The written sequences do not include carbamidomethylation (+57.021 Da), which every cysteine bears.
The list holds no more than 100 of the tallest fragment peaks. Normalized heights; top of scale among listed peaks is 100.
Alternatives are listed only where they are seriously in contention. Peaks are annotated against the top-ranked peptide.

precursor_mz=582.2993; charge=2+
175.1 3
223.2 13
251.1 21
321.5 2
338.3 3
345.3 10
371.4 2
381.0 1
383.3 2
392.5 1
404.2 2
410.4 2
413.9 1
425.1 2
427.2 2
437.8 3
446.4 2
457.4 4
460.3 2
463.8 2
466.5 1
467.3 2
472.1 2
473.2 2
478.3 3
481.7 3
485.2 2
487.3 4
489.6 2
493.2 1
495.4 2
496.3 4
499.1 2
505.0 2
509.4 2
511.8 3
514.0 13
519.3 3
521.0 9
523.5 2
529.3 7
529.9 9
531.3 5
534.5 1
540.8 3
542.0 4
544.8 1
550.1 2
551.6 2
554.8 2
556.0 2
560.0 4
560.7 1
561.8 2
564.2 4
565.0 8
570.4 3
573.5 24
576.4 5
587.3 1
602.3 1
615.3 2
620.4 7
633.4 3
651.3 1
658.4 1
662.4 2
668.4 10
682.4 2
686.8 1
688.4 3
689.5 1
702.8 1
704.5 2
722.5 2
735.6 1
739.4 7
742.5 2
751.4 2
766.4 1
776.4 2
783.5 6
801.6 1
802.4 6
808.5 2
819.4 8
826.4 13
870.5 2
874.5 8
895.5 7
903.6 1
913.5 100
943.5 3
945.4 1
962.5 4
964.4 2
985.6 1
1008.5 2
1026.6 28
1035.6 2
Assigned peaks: 175.1: y1 +R; 345.3: y3 +LG; 460.3: y4 +D; 531.3: y5 +A; 668.4: y6 +H; 739.4: y7 +A; 826.4: y8 +S; 913.5: y9 +S; 1026.6: y10 +L; 514.0: y10(2+); 251.1: b2 +HL; 338.3: b3 +S; 496.3: b5 +SA; 633.4: b6 +H; 819.4: b8 +AD; 895.5: y9-H2O; 478.3: b5-H2O; 223.2: a2; 573.5: precursor-H2O(2+)
Interpretation: HLSSAHADLGR
Chance of being right: 99%
Lower-ranked matches: nothing close
Modified residues: none; Formula: C48H78N18O16; Monoisotopic mass: 1162.5843 Da; Precursor mass error: -0.2 ppm; Share of listed intensity explained: 57%; Backbone bonds with an ion: 9 of 10; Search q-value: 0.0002; Order taken from the database: L9-G10

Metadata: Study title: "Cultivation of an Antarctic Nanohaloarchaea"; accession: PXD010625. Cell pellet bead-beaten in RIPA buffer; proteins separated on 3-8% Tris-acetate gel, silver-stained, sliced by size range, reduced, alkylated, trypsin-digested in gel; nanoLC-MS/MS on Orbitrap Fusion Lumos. Sample details: run type: fraction series; organism: Candidatus Nanohaloarchaeum antarcticus with Halorubrum lacusprofundi (enrichment co-culture); material: cells (whole cell protein extract); extract: SDS-PAGE gel slice, in-gel trypsin digest; fraction: gel slice below 52 kDa. The digest was prepared with trypsin. Instrument: Orbitrap Fusion Lumos. The fragment scans are low resolution (about ±0.5 m/z).